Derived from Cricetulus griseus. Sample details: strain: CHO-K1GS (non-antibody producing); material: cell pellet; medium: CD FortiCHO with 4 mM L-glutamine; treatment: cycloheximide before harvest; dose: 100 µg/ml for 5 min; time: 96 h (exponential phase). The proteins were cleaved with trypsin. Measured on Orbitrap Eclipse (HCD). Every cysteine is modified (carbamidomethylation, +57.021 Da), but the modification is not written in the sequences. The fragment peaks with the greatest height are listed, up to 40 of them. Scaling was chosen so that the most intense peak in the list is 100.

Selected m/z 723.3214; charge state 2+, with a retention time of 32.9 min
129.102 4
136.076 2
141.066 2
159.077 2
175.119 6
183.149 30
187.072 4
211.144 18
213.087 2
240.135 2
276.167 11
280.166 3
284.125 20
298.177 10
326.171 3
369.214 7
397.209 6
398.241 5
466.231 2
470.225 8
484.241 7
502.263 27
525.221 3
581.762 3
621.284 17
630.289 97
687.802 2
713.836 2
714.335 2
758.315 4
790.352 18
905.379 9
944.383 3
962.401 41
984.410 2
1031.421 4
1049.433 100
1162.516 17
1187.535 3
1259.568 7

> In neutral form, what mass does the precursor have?
From (m/z − 1.00728) × 2 we get 1444.628 Da.

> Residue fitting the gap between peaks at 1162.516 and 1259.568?
Gap 97.052: proline (P), residue mass 97.053.

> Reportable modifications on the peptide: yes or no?
The answer is no.

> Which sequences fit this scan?
ADPLSGDCQPETR (0.99)

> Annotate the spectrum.
159.077 → a_2
175.119 → y_1
183.149 → internal-PL-CO
187.072 → b_2
211.144 → internal-PL
213.087 → internal-DP
276.167 → y_2
280.166 → internal-PLS-H2O
284.125 → b_3
298.177 → internal-PLS
326.171 → internal-DPL
369.214 → a_4
397.209 → b_4
466.231 → b_5-H2O
470.225 → internal-PLSGD
484.241 → b_5
502.263 → y_4
525.221 → y_9++
581.762 → y_10++
621.284 → y_11-H2O++
630.289 → y_11++
687.802 → y_12++
790.352 → y_6
905.379 → y_7
944.383 → b_9
962.401 → y_8
1031.421 → y_9-H2O
1049.433 → y_9
1162.516 → y_10
1259.568 → y_11

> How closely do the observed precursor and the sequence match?
Against the calculated m/z of 723.3199, the error is +2.1 ppm.

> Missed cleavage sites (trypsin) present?
No.

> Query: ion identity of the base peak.
The m/z 1049.433 peak is y_9, meaning the last 9 residues (SGDCQPETR), charge 1+.

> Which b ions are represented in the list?
b2, b3, b4, b5 and b9.